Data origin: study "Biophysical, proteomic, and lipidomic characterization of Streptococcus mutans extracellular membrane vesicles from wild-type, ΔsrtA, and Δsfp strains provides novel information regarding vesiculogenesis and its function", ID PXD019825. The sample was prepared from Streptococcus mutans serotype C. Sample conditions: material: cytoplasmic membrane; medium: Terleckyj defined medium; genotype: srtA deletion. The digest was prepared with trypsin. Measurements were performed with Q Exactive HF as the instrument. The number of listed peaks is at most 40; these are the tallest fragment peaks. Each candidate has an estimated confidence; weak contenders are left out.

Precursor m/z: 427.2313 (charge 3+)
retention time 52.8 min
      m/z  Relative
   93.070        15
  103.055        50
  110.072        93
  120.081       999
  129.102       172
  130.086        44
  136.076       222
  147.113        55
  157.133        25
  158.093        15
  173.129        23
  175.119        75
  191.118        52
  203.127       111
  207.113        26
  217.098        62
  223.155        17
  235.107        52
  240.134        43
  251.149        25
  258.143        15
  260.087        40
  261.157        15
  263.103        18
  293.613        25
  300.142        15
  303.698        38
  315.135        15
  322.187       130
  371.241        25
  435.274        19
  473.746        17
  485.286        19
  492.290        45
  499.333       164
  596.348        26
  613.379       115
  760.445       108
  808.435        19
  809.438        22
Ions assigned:
147.113: y1
499.333: y4
613.379: y5
760.445: y6
263.103: b2
129.102: y1-H2O
130.086: y1-NH3
596.348: y5-NH3
235.107: a2
240.134: GSL-H2O internal
258.143: GSL internal
260.087: DGS internal
120.081: immonium F
Candidate: FDGSLFNPVRK
Match probability: 0.99
Mods: none; Molecular formula: C59H90N16O16; Precursor mass error: -0.0 ppm; Bond coverage: 5 of 10; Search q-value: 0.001; Protein match: Type-2 restriction enzyme (SMU_506, Q8DVI2); Location: 222-232; Taxon: Streptococcus mutans; Residues the ladder does not order: F1-D2, G3-L5, P8-R10